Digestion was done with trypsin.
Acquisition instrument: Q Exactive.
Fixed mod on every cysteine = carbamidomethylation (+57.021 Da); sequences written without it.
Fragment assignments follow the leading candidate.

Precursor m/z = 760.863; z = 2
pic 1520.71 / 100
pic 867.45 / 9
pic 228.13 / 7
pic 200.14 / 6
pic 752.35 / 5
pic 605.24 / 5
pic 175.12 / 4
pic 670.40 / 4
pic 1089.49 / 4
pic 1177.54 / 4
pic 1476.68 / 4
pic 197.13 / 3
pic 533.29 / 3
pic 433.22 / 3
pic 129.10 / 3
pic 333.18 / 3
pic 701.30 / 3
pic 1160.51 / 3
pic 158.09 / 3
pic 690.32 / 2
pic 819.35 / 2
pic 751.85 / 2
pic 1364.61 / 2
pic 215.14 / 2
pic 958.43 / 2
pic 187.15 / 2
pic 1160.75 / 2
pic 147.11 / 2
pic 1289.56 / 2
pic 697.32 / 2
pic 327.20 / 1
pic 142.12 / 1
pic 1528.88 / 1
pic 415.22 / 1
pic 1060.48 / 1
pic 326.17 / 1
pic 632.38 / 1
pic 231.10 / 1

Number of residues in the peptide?
Length: 13 residues.

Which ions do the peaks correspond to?
175.12 y1 +R; 433.22 y4 +NGS; 690.32 y6 +QE; 819.35 y7 +E; 1177.54 y10 +AMR; 215.14 b2 +LT; 415.22 b4 +EA; 158.09 y1-NH3; 958.43 y8-NH3; 1160.51 y10-NH3; 1289.56 y11-NH3; 197.13 b2-H2O; 326.17 b3-H2O; 187.15 a2; 751.85 parent-H2O++; 752.35 parent-NH3++; 1520.71 parent

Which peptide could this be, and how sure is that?
LTEAMREQENGSR (prob. 99%)

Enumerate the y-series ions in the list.
y1, y4, y6, y7 and y10.

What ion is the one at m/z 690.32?
Ion: y6. m/z: 690.32. Corresponds to the last 6 residues (QENGSR), charge 1+.

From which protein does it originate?
Methyl-accepting chemotaxis protein (HMPREF9195_00325, A0AA87NN47, Treponema medium), residues 634 to 646 (shared; other genes: 2).